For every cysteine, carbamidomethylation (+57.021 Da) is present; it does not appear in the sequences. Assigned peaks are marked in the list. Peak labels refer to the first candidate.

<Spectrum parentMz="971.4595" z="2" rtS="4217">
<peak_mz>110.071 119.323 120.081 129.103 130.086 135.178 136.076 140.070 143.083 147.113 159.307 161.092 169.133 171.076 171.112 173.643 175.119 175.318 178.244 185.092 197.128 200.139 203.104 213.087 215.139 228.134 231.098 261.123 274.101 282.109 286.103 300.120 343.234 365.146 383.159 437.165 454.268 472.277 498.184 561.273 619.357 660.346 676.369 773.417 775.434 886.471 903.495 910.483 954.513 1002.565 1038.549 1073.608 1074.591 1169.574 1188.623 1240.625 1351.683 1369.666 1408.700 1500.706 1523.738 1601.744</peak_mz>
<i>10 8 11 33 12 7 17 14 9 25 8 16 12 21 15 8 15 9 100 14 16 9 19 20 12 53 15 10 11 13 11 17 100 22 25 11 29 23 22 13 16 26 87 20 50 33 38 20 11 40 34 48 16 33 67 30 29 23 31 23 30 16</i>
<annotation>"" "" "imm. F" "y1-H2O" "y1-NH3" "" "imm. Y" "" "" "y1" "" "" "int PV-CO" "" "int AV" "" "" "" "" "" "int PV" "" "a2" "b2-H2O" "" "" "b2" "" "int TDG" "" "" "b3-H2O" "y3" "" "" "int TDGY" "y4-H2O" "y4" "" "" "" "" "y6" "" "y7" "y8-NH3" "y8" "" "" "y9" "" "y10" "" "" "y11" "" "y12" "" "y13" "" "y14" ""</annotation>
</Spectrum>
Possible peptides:
  ETSTDGYDAVQVGFEPVK (firm)
Modifications: none
Formula: C85H128N20O32
Share of listed intensity explained: 55%
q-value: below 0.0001
Residues whose order the peaks leave open: E1-T2, S3-T4, G13-F14, P16-V17
Probably mixed in: INITMEAMQHLGNNTVR, charge 2, m/z 971.48; its peaks: y1 175.119, b2 228.134, y6 660.346, y8 910.483, y9 1038.549, y11 1240.625, y12 1369.666, y13 1500.706, y14 1601.744

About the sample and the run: Species: Moorella thermoacetica ATCC 39073. Recorded for this sample: strain: ATCC 39073. The digest was prepared with trypsin. How were the spectra acquired? On Orbitrap Fusion Lumos, using HCD.